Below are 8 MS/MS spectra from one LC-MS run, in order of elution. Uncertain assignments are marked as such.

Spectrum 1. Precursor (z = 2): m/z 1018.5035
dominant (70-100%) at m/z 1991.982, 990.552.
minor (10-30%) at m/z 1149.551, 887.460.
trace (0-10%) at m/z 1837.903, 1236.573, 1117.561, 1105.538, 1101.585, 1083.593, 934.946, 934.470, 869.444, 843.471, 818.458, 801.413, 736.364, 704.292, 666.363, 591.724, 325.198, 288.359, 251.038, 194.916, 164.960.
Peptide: no peptide assigned

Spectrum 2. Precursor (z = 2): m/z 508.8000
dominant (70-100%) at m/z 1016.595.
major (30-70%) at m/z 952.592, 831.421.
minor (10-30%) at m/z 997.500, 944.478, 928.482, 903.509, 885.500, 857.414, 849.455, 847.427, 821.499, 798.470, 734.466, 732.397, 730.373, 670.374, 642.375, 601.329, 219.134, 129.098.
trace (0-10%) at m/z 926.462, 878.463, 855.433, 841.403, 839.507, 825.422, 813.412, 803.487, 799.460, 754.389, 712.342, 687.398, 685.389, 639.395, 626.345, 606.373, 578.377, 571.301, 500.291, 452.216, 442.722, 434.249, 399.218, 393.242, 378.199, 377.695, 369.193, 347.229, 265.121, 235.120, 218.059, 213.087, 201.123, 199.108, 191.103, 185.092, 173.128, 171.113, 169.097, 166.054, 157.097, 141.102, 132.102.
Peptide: LPRGM[Oxidation]VKSL, probability 90%
Identified fragments:
1016.60	precursor
670.37	b6
734.47	b7-64
885.50	b8
642.38	a6
821.50	b8-64
798.47	b7
219.13	y2
903.51	y8
606.37	b6-64
839.51	y8-64
571.30	b5
500.29	precursor-17(2+)
132.10	y1
201.12	y2-18
434.25	b8-18(2+)
347.23	y3

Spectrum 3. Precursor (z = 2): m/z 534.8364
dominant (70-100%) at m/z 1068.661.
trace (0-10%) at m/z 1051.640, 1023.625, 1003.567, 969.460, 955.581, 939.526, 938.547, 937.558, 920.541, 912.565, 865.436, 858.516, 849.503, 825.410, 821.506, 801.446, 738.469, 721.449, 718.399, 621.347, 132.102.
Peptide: no confident match

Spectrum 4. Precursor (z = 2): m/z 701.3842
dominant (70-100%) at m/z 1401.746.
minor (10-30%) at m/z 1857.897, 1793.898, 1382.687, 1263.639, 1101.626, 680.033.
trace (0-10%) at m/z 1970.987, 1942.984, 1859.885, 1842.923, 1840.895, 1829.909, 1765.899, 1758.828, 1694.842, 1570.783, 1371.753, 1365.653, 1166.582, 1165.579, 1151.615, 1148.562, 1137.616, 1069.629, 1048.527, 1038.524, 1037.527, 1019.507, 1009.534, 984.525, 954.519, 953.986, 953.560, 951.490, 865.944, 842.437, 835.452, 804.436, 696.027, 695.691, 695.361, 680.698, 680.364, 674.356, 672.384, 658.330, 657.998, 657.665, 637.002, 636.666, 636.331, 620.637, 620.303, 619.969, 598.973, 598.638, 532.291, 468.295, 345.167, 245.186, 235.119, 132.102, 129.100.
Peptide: unknown

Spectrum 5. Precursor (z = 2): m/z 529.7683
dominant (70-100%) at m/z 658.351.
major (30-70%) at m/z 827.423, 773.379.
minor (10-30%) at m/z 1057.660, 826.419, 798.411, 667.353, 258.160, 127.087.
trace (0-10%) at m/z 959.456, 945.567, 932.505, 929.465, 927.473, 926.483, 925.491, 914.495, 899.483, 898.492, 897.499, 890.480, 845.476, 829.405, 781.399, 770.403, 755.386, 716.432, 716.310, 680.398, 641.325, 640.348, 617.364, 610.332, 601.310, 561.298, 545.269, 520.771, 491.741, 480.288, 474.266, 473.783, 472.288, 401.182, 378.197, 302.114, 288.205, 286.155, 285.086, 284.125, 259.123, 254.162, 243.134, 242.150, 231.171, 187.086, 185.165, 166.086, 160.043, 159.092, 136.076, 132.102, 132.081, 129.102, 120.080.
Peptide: VWDPSGERL, probability 99%
Identified fragments:
658.35	y6
773.38	y7
258.16	a2
286.16	b2
132.10	y1
302.11	internal WD
959.46	y8
401.18	b3
561.30	y5
159.09	imm W
641.33	y6-17
474.27	y4
288.21	y2

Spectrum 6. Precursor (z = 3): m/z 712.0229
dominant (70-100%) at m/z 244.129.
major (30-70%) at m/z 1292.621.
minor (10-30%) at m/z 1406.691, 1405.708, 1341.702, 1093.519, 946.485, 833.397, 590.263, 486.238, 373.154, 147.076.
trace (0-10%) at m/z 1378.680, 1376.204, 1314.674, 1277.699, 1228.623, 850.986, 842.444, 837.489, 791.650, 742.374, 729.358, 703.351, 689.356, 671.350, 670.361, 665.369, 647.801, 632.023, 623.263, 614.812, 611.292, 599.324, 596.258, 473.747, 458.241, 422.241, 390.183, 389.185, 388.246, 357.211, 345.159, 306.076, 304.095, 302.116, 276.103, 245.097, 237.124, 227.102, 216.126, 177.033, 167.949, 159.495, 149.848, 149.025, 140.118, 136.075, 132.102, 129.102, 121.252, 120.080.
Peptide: no peptide assigned

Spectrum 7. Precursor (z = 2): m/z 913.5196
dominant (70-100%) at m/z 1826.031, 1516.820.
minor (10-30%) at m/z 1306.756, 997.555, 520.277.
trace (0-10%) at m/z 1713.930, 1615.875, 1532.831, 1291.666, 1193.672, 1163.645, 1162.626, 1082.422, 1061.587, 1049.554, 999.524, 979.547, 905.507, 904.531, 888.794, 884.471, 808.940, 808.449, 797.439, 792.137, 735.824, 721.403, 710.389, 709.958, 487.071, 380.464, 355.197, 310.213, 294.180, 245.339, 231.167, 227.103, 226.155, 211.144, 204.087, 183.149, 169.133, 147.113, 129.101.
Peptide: unknown

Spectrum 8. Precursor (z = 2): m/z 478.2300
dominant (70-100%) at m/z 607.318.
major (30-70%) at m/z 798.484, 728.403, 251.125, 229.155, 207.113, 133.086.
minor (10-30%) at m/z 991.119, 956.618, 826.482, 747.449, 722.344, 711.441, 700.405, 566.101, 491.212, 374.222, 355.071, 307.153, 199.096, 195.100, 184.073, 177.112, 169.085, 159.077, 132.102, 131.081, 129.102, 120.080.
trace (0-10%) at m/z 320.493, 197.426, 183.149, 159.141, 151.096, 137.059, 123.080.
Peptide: unidentified

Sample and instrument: The biological source of the sample is Homo sapiens. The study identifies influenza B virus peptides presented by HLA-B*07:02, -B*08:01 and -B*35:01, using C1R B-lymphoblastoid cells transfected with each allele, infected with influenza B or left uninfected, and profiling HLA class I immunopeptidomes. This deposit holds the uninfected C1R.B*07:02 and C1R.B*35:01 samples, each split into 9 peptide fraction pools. Experimental condition: strain: C1R.B*07:02; material: B-lymphoblastoid cells; genotype: transfected with HLA-B*07:02; treatment: uninfected; extract: HLA class I peptides immunopurified with W6/32 antibody; fraction: pool 6. The peptides under study were measured in the absence of a protease digestion step. The peptides were measured on Q Exactive.